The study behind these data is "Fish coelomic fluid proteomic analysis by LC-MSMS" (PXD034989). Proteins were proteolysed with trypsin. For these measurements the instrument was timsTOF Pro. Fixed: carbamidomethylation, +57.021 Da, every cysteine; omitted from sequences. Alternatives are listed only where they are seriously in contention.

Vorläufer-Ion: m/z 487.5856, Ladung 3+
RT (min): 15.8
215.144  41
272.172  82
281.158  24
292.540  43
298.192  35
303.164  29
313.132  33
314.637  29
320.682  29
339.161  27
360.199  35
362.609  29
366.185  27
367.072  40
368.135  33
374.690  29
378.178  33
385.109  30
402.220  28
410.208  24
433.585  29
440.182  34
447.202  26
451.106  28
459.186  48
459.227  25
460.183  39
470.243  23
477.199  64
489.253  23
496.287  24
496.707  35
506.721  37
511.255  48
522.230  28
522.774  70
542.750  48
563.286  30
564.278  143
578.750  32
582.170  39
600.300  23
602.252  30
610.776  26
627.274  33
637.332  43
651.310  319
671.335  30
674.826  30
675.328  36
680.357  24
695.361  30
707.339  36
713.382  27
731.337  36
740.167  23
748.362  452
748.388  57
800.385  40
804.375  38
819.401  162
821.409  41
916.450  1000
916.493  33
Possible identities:
#1 LESSKPAPSYEPR, 0.99
Mods: none
Elemental formula: C64H101N17O22
Calculated mass: 1459.7307 Da
Mass error: +2.9 ppm
Matched intensity: 58%
Backbone bonds with an ion: 7 of 12
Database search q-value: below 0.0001
What each peak is: y2 (272.172), internal SSK (303.164), y7++ (410.208), internal PSYE (477.199), y9++ (522.774), y4 (564.278), y5 (651.310), b7 (713.382), y6-NH3 (731.337), y6 (748.362), y7 (819.401), y8 (916.450)